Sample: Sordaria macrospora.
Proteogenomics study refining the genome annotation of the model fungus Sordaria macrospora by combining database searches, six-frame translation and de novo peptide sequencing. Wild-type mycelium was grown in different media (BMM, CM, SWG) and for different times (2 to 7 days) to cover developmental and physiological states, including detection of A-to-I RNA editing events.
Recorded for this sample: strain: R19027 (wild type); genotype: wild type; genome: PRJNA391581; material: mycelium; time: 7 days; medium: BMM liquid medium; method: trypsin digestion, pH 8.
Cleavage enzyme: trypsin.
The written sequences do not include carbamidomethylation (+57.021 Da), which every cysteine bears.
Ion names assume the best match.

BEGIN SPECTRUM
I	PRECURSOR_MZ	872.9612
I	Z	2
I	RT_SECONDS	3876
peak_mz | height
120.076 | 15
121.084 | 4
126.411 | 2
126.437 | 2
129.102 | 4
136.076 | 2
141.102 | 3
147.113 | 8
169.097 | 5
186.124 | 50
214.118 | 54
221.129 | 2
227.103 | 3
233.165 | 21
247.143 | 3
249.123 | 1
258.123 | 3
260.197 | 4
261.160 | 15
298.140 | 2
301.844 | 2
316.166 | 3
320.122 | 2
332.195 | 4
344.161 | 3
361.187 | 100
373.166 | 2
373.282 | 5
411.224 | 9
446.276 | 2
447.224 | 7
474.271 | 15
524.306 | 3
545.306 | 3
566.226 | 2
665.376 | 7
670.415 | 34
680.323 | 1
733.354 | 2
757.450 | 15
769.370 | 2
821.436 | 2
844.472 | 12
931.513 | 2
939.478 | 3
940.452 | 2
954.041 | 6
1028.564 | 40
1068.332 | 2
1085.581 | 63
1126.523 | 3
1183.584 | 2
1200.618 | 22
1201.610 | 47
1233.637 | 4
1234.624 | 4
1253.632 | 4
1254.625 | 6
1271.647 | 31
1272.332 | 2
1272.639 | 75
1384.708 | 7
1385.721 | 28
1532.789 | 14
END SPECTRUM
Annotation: b3 = 361.187, y11 = 1085.581, b2 = 214.118, a2 = 186.124, y10 = 1028.564, y6 = 670.415, y13 = 1271.647, y12 = 1200.618, int FI-CO = 233.165, int FI = 261.160, b4 = 474.271, y7 = 757.450, y8 = 844.472, int PAEL = 411.224, y1 = 147.113, int FIAD = 447.224, y13-NH3 = 1254.625, y3 = 373.282, int PA = 169.097, int FIA = 332.195, y2 = 260.197, y1-H2O = 129.102, y13-H2O = 1253.632, b3-NH3 = 344.161, int PA-CO = 141.102, int VF = 247.143, int PAELI = 524.306, b5 = 545.306, y12-NH3 = 1183.584, y9 = 931.513, a4 = 446.276, int PAE = 298.140
Sequences that fit:
- NVFIADGPSSSPAELIK (very high, 99%)
Mods: none; Chemical formula: C78H125N19O26; Calculated mass: 1743.9043 Da; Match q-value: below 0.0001; Protein: Cytoskeleton assembly control protein SLA2 (SMACR_05400, A0A8S8ZMF4); Position in protein: 700-716; Precursor neutral mass: 1743.908 Da; Order not shown by the fragments: N1-V2, P12-E14